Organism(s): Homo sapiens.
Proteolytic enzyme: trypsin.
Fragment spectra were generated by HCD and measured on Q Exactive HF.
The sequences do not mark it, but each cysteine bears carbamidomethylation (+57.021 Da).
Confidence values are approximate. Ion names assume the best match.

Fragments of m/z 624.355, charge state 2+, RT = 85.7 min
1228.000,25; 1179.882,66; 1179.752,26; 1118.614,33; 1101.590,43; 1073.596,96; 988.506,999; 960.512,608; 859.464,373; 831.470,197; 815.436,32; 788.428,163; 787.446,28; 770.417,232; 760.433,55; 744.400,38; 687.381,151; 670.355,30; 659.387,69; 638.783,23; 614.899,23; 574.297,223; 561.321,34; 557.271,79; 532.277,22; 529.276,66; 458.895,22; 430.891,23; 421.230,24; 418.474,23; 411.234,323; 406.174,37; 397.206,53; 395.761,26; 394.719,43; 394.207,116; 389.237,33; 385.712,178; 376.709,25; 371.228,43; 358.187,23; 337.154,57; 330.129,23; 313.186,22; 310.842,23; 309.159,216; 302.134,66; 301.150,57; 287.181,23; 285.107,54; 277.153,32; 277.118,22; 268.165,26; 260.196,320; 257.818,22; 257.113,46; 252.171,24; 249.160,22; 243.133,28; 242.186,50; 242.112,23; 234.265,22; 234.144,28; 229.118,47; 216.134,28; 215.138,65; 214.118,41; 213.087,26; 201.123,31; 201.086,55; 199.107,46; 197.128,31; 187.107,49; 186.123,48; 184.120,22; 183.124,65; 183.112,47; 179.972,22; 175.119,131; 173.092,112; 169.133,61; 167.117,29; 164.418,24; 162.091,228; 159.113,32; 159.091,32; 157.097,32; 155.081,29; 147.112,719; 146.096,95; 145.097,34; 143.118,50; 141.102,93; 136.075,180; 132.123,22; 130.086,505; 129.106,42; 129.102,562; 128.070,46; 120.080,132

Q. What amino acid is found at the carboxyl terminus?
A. Lysine (K)

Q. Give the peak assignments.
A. 129.102: y1-H2O+, 130.086: y1-NH3+, 136.075: immonium Y, 145.097: int(TA-CO), 147.112: y1+, 155.081: int(TA-H2O), 173.092: int(TA), 183.124: b1+, 197.128: int(IT-H2O), 201.086: int(AE), 201.123: int(LD-CO), 215.138: int(IT), 229.118: int(LD), 242.186: y2-H2O+, 243.133: int(EI), 249.160: int(YI-CO), 260.196: y2+, 277.153: int(YI), 302.134: int(TAE), 371.228: y3-H2O+, 385.712: b6-H2O++, 389.237: y3+, 394.207: b3-NH3+, 394.719: b6++, 411.234: b3+, 421.230: b7-H2O++, 557.271: b4-NH3+, 561.321: y5+, 574.297: b4+, 659.387: a5+, 670.355: b5-NH3+, 687.381: b5+, 760.433: a6+, 770.417: b6-H2O+, 788.428: b6+, 831.470: a7+, 859.464: b7+, 960.512: a8+, 988.506: b8+, 1073.596: a9+, 1101.590: b9+

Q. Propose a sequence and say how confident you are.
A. (+26)-RLDYITAEIK
Confidence: strong

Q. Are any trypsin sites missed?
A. Yes: after R1 (1 in all).